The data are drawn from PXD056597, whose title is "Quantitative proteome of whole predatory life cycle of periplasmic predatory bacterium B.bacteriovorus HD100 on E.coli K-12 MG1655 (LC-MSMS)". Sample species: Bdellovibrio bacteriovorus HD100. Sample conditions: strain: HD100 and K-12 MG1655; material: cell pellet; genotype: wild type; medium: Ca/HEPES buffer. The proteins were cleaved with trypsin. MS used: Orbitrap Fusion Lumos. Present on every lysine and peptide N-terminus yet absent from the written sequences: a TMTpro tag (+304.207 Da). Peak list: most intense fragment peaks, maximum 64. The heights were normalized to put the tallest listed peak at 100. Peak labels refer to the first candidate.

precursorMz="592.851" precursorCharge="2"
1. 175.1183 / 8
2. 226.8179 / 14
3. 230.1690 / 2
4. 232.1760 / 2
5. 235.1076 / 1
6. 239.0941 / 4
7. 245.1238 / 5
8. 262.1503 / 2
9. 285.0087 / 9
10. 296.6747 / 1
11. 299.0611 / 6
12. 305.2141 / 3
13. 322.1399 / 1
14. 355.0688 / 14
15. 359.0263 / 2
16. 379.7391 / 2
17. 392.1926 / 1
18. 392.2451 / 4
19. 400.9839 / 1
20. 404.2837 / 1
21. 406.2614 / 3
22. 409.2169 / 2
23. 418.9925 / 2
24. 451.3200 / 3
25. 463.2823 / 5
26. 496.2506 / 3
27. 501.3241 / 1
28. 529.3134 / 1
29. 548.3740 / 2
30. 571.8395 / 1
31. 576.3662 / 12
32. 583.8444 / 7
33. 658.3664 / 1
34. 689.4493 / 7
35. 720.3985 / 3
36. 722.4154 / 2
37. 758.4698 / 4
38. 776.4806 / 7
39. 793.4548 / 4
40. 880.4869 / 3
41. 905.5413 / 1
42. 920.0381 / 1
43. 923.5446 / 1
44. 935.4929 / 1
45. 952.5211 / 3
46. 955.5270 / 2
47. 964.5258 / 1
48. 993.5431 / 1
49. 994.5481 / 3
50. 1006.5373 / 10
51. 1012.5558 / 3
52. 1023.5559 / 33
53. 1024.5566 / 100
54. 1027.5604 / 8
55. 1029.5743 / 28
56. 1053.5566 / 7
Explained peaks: 576.3662: b3+, 175.1183: y1+, 776.4806: b5+, 689.4493: b4+, 583.8444: prec-H2O++, 463.2823: b2+, 245.1238: y2-NH3+, 392.2451: b1+, 758.4698: b5-H2O+, 793.4548: y7+, 305.2141: whole tag, 496.2506: y4+, 262.1503: y2+, 409.2169: y3+, 722.4154: y6+, 548.3740: a3+, 905.5413: b6-H2O+, 392.1926: y3-NH3+, 322.1399: internal SFS, 923.5446: b6+
Candidate: SALLSFSR [almost certain, 99%]
Theoretical neutral mass: 1183.6886 Da | Matched intensity: 23% | Bond coverage: 7 of 7 | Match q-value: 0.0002 | Protein's organism: Bdellovibrio bacteriovorus | Measured neutral mass: 1183.687 Da | Order not fixed by the main ion series: none